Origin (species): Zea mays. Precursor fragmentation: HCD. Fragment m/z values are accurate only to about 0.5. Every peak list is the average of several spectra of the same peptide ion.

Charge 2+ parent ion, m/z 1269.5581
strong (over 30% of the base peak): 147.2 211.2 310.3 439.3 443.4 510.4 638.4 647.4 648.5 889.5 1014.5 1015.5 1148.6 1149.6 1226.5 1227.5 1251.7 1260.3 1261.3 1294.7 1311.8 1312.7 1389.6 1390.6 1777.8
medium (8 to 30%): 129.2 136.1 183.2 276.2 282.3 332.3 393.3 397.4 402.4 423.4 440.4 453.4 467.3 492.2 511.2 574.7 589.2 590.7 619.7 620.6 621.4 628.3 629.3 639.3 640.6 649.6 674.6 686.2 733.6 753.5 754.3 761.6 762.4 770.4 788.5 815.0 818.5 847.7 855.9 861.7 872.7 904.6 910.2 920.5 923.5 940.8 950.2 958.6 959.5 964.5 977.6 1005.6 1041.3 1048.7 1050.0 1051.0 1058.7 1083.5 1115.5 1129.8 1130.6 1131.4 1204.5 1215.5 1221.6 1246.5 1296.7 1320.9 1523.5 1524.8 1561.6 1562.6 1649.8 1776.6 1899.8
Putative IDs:
- PLVISHNGASGDYPDC(+57.02)TDQ(+0.98)AYEK	0.99
Modifications: carbamidomethylation on C16 and deamidation on Q19
Elemental formula: C108H160N28O41S
Share of listed intensity explained: 39%
Order not shown by the fragments: P1-L2, S5-H6, S10-D12, D15-T17, Q19-A20
Annotated peaks: 310.3: b3; 1260.3: prec-H2O++; 1311.8: b13; 1148.6: b12; 1390.6: y11; 510.4: y4 or b5; 647.4: b6; 211.2: b2; 1312.7: b13 isotope; 889.5: b9 or y16++; 439.3: y3; 147.2: y1; 1777.8: y16; 1149.6: b12 isotope; 136.1: Imm-Y; 761.6: b7; 754.3: y6; 958.6: b10-H2O; 733.6: a7; 129.2: y1-H2O; 1058.7: y19++; 183.2: a2; 276.2: y2; 423.4: b4; 1130.6: y9; 621.4: y5-H2O; 1005.6: a11; 1649.8: y14; 818.5: b8; 282.3: a3; 440.4: y3 isotope; 1899.8: b18